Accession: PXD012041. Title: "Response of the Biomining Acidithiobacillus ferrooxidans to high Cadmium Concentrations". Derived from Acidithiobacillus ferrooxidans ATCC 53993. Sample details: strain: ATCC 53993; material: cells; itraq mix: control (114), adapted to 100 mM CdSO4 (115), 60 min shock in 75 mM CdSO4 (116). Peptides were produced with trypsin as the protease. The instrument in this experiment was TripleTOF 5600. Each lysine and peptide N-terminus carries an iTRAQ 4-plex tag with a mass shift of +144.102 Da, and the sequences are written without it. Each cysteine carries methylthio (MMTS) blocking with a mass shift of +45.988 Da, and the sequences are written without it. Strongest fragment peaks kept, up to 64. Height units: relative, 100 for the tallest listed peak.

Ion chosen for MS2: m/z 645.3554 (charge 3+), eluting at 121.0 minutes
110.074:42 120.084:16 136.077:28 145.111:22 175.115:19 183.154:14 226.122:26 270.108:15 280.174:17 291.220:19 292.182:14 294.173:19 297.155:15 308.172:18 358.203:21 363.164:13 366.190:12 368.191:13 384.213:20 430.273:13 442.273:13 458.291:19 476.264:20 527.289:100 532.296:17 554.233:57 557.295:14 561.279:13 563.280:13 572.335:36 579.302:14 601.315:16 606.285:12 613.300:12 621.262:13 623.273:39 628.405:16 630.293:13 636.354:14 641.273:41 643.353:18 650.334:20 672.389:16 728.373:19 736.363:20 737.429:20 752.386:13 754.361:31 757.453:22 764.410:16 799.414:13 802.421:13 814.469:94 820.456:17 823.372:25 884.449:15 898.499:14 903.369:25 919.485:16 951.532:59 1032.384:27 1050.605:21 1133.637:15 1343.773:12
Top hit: LGPDPLM(ox)VHGEGLGILR, probability 90%
PTMs: oxidation on M7
Formula: C83[13C]3H144N23[15N]O24S
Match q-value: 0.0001
From protein: Formamidopyrimidine-DNA glycosylase (DN052_05925, A0A2W1KJA1)
Residues: 137-153
Species: Acidithiobacillus ferrooxidans
Neutral mass: 1933.044 Da
Order taken from the database: L1-D4, P5-L6, G12-L16
Explained peaks:
- 175.12: y1
- 628.41: y6
- 757.45: y7
- 814.47: y8
- 951.53: y9
- 476.26: y9^2
- 1050.61: y10
- 527.29: b4
- 737.43: b6
- 884.45: b7
- 1133.64: y11-64
- 1343.77: y13-64
- 270.11: int. GPD
- 110.07: immonium H